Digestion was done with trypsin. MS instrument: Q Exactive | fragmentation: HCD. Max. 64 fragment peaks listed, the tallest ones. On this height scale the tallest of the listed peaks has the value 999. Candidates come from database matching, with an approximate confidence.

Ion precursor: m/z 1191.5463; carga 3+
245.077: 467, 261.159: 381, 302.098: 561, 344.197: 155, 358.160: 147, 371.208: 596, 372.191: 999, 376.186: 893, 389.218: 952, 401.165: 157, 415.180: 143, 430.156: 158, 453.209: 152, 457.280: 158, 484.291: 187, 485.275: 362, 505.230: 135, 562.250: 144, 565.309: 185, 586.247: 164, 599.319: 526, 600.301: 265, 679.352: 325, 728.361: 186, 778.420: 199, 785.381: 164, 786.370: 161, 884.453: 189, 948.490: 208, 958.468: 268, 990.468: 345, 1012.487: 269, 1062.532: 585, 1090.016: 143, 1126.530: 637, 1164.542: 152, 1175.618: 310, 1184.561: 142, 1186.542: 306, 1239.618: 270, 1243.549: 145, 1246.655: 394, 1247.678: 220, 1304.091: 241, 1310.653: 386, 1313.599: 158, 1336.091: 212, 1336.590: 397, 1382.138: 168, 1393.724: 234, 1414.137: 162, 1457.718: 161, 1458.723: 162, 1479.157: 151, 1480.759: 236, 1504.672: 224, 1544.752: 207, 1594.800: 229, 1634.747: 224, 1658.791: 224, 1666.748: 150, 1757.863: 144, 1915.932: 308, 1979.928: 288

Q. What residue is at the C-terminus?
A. K, lysine.

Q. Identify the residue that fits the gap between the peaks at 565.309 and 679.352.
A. The residue matching the gap of 114.043 is asparagine (N), residue mass 114.043.

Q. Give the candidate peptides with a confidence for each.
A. QIFLDEGVNADEFDGTYNSFAINSM[Oxidation]VNRFDK
Reliability: 0.99
Other contenders: none

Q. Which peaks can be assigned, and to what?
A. internal DE at 245.077 | internal IF at 261.159 | internal DEG at 302.098 | internal LDE at 358.160 | b3-H2O at 371.208 | b3-NH3 at 372.191 | internal FLD at 376.186 | b3 at 389.218 | internal DEGV at 401.165 | internal LDEG at 415.180 | internal NADE at 430.156 | b4-H2O at 484.291 | b4-NH3 at 485.275 | internal FLDE at 505.230 | y4 at 565.309 | b5-H2O at 599.319 | b5-NH3 at 600.301 | y5 at 679.352 | b6-H2O at 728.361 | y6 at 778.420 | b7-H2O at 785.381 | b7-NH3 at 786.370 | b8-H2O at 884.453 | y8-CH4SO at 948.490 | y17-CH4SO 2+ at 958.468 | y17 2+ at 990.468 | y8 at 1012.487 | y9-CH4SO at 1062.532 | y9 at 1126.530 | y10-CH4SO at 1175.618 | b11-H2O at 1184.561 | y10 at 1239.618 | y21 2+ at 1243.549 | y11-CH4SO at 1246.655 | y23-CH4SO 2+ at 1304.091 | y11 at 1310.653 | b12-H2O at 1313.599 | y23 2+ at 1336.091 | y23 2+ isotope at 1336.590 | y25-CH4SO 2+ at 1382.138 | y12-CH4SO at 1393.724 | y25 2+ at 1414.137 | y12 at 1457.718 | y12 isotope at 1458.723 | y13-CH4SO at 1480.759 | y13 at 1544.752 | y14-CH4SO at 1594.800 | y14 at 1658.791 | y15-CH4SO at 1757.863 | y17-CH4SO at 1915.932 | y17 at 1979.928

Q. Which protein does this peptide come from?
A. Thiol:disulfide interchange protein (dsbA, B6ENZ4), residues 135 to 165.

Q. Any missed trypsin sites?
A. 1; cleavage was missed after R28.